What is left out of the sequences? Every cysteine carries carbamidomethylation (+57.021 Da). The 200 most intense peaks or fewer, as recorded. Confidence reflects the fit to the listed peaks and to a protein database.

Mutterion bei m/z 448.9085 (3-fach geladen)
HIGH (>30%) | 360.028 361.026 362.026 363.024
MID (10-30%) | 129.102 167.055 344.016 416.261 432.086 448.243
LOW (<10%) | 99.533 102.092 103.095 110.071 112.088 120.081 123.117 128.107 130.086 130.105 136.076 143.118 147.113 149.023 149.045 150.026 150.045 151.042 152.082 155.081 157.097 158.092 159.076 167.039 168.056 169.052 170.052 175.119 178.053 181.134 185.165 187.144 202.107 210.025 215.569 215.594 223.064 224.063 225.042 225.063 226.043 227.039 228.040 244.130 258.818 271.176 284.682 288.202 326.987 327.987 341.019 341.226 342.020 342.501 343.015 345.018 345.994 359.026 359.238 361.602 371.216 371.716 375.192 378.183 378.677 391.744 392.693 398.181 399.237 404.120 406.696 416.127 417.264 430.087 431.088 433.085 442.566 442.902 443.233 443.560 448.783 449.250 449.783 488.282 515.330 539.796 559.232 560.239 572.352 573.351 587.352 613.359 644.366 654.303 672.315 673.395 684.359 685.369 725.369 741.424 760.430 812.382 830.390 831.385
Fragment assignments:
y1: 175.12
y2: 288.20
y3: 359.24
y4: 416.26
y5: 515.33
y6: 572.35
y7: 673.40
b2: 244.13
b5: 559.23
b6: 672.32
b8: 830.39
y1-NH3: 158.09
y2-NH3: 271.18
y3-H2O: 341.23
y4-NH3: 399.24
b6-H2O: 654.30
b7-H2O²⁺: 378.18
b7-NH3²⁺: 378.68
b8-H2O: 812.38
b8-H2O²⁺: 406.70
p-H2O³⁺: 442.90
p-NH3³⁺: 443.23
R-NH3 immonium: 112.09
y4 isotope: 417.26
b5 isotope: 560.24
y6 isotope: 573.35
First choice: KDEEGLTGVGAIR
Confidence: probable
Chemical formula: C56H97N17O21 | Calculated mass: 1343.7045 Da | Precursor mass error: -0.6 ppm | Bond coverage: 9 of 12 | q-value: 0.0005 | Protein: Transcriptional activator ARO80 (ARO80, Q04052) | Protein's organism: Saccharomyces cerevisiae | Observed mass: 1343.704 Da

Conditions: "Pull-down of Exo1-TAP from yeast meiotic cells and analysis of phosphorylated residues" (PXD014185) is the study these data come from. Species: Saccharomyces cerevisiae. Sample conditions: strain: VBD2070; material: meiotic cells; genotype: ndt80 deletion, Exo1-TAP, inducible CDC5; treatment: CDC5 induction; time: 8 h 15 min in meiosis (1 h 15 min after CDC5 induction); medium: sporulation medium; extract: Exo1-TAP pull-down, excised gel band. Digestion was done with trypsin. Peptides were fragmented with HCD and the spectra were recorded on Q Exactive HF-X.